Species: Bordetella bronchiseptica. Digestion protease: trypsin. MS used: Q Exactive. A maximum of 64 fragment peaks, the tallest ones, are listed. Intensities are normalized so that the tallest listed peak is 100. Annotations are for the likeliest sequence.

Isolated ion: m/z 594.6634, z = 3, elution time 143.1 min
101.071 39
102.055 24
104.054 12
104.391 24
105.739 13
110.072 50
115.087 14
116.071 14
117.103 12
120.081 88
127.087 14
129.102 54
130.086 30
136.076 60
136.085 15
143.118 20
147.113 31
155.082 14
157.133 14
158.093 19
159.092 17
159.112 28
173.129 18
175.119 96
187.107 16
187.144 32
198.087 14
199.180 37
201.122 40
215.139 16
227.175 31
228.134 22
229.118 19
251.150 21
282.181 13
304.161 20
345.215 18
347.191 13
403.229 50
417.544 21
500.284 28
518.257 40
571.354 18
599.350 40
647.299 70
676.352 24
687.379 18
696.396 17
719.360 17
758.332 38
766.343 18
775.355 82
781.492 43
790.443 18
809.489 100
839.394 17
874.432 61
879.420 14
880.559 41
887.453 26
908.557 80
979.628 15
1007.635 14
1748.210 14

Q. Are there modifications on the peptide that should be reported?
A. No, there is none to report.

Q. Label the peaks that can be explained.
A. {"175.119": "y1", "304.161": "y2", "403.229": "y3", "518.257": "y4", "647.299": "y5", "775.355": "y6", "874.432": "y7", "215.139": "b2", "599.350": "b5", "696.396": "b6", "809.489": "b7", "908.557": "b8", "158.093": "y1-NH3", "758.332": "y6-NH3", "187.144": "a2", "571.354": "a5", "781.492": "a7", "880.559": "a8", "101.071": "Q immonium", "102.055": "E immonium"}

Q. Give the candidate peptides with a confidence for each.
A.
1. TLRVEPLVVQEDVER (near certain)

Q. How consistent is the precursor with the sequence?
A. Theory gives m/z 594.6634; the error is then 0.0 ppm.

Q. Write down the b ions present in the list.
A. b2, b5, b6, b7 and b8.

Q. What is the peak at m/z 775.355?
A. The signal at m/z 775.355 corresponds to y6, namely the last 6 residues (QEDVER), charge 1+.